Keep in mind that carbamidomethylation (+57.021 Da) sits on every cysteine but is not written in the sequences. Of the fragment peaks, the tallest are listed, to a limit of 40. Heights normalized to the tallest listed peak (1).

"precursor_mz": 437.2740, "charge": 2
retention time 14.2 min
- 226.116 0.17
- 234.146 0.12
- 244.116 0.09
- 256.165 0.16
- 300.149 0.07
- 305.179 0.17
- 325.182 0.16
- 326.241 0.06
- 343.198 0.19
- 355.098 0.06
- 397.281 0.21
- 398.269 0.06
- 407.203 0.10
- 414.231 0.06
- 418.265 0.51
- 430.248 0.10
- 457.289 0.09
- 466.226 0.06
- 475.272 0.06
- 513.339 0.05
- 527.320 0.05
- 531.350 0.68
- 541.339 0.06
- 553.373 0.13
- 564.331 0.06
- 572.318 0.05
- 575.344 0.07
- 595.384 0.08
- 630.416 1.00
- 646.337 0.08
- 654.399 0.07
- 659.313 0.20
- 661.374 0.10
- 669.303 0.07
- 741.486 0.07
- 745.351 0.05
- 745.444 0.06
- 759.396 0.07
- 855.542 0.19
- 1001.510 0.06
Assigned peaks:
| m/z | ion |
|---|---|
| 226.116 | b2-H2O |
| 234.146 | y2 |
| 305.179 | y3 |
| 325.182 | b3-H2O |
| 326.241 | VIL internal |
| 343.198 | b3 |
| 397.281 | VILA internal |
| 418.265 | y4 |
| 513.339 | y5-H2O |
| 531.350 | y5 |
| 630.416 | y6 |
| 741.486 | y7-NH3 |
Top hit: DKVILASK - firm, 98%
Modifications: none
Molecular formula: C39H72N10O12
Monoisotopic mass: 872.5331 Da
Protein: Protein tas (Fjoh_0830, A5FLP8)
Residues: 80-87
Species: Flavobacterium johnsoniae
Neutral mass: 872.533 Da

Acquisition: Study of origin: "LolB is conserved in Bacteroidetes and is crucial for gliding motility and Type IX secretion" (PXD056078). Sample: Flavobacterium johnsoniae. Digestion: trypsin. Source instrument: timsTOF Pro.